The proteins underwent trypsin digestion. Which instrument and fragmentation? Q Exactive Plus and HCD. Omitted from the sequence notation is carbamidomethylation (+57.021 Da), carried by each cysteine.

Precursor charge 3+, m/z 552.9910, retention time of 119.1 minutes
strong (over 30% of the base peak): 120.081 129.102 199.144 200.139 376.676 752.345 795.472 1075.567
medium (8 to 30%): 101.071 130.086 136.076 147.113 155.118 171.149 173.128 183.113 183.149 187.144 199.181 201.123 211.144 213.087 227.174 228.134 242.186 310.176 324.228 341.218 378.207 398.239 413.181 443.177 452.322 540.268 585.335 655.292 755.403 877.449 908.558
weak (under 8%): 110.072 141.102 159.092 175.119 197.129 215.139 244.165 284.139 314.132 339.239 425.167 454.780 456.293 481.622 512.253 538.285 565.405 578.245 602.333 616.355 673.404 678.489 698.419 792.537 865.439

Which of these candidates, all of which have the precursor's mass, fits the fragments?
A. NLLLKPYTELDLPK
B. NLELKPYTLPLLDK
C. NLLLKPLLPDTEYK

C, i.e. NLLLKPLLPDTEYK.

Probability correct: 0.99
Fragment assignments:
y(1): 147.113
y(2): 310.176
y(4): 540.268
y(5): 655.292
y(6): 752.345
y(6)(2+): 376.676
y(9): 1075.567
y(9)(2+): 538.285
y(10)(2+): 602.333
b(2): 228.134
b(3): 341.218
b(7): 792.537
y(1)-18: 129.102
y(1)-17: 130.086
a(2): 200.139
internal PDT: 314.132
internal PLL: 324.228
internal LKP: 339.239
internal PDTE: 443.177
internal LLKP: 452.322
immonium Y: 136.076